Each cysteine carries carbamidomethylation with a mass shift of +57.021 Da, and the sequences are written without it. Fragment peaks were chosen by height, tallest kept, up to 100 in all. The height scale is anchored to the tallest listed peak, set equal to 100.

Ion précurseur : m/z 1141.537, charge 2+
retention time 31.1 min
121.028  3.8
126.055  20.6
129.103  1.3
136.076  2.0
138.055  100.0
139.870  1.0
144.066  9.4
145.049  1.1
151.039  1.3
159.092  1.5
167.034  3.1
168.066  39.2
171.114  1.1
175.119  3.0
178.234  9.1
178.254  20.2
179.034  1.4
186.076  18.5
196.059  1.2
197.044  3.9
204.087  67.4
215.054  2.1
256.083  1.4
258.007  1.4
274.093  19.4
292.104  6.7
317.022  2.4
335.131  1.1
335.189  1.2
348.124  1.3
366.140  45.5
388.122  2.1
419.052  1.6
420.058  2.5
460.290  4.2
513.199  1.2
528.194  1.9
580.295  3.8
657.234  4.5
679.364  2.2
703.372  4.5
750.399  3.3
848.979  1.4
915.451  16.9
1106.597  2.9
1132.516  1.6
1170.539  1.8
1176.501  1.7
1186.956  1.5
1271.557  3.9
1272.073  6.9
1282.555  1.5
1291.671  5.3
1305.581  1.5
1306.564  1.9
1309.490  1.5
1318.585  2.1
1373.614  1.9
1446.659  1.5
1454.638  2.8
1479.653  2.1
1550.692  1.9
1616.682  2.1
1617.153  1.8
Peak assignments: 175.12 (y1) | 460.29 (y4) | 703.37 (y6) | 915.45 (y8) | 1132.52 (p-18^2) | 1305.58 (y11) | 1446.66 (b13-18) | 1479.65 (y13) | 1550.69 (y14)
Peptide matches:
- LTFQQNASSMCVPDQDTAIR	likely, 70%
Precursor neutral mass: 2281.059 Da

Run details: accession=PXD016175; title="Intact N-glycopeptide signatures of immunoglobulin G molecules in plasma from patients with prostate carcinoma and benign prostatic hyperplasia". The sample under study is from Homo sapiens. Recorded for this sample: material: blood plasma, purified IgG; clinical group: benign prostatic hyperplasia; extract: HILIC N-glycopeptide enrichment. The peptides result from digestion with trypsin. Instrument: Orbitrap Fusion Lumos (fragmentation by HCD).